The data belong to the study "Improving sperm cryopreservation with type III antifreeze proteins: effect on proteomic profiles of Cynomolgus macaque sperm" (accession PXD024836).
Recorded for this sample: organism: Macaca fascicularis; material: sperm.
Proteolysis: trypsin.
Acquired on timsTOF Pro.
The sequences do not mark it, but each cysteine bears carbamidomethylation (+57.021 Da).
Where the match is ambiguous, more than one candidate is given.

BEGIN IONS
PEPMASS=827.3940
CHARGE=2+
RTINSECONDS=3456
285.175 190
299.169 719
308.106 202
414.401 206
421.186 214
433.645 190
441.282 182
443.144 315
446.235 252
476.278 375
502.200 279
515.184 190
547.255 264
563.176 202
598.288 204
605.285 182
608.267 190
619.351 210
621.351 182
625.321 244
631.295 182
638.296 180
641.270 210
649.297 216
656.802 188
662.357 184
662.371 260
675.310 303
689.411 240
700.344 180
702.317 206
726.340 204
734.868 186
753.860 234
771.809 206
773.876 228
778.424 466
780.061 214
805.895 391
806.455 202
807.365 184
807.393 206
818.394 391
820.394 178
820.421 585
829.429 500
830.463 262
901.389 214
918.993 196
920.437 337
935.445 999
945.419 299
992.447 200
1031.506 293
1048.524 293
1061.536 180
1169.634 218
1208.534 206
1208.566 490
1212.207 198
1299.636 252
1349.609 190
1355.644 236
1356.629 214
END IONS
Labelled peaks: [(476.28, "y4"), (662.36, "y5"), (820.42, "y7"), (935.45, "y8"), (1048.52, "y9"), (1208.57, "y10"), (1355.64, "y11"), (734.87, "y12(2+)"), (299.17, "b3"), (446.24, "b4"), (992.45, "b9"), (1349.61, "b11"), (675.31, "b11(2+)"), (1031.51, "y9-17"), (726.34, "y12-17(2+)"), (702.32, "b6-17"), (818.39, "prec-18(2+)"), (421.19, "int(LFC)")]
Suggested sequence: NALFCLDSAWK(carb)SAK
How sure: 80%
Lower-ranked matches: NALFCLDSAWKSAK(carb) (5%)
Localization is not certain.
Neutral mass: 1652.773 Da